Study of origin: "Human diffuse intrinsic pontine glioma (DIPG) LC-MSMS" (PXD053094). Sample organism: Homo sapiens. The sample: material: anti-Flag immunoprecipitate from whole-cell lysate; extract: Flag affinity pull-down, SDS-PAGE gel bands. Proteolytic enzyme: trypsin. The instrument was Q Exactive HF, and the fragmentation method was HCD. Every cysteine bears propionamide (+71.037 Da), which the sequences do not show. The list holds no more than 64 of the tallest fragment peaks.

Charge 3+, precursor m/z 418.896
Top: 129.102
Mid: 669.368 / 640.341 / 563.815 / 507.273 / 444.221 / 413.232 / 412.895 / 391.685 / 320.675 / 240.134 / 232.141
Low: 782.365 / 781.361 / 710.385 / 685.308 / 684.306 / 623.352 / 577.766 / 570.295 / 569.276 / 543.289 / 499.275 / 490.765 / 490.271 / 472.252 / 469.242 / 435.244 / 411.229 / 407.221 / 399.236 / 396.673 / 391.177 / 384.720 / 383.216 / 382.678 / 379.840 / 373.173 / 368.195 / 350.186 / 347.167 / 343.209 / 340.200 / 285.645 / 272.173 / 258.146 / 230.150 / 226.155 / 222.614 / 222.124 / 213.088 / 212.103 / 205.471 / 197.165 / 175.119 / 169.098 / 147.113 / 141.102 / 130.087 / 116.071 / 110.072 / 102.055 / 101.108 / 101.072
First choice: EKQTKPAEAPR
Confidence: 90%
Modifications: none | Formula: C53H91N17O18 | Monoisotopic mass: 1253.6728 Da | Explained intensity: 33% | Backbone bonds with an ion: 9 of 10 | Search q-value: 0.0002 | Protein match: Protein RRP5 homolog (PDCD11, Q14690) | Residues: 1520-1530 | Organism: Homo sapiens | Precursor neutral mass: 1253.666 Da | Order not shown by the fragments: E1-K2
Fragment assignments:
y6: 640.341
prec-H2O 3+ isotope: 413.232
b2-H2O: 240.134
y6 2+: 320.675
prec-H2O 3+: 412.895
y9-H2O 2+: 490.271
y4: 472.252
y5: 543.289
y9-NH3 2+: 490.765
y1: 175.119
y3: 343.209
a1: 102.055
y2: 272.173
b7-H2O 2+: 383.216
imm K: 101.108
a2: 230.150
y7 2+: 384.720
b4-H2O: 469.242
b3-H2O: 368.195
y8 2+: 435.244
y9 2+: 499.275
b2: 258.146
imm Q: 101.072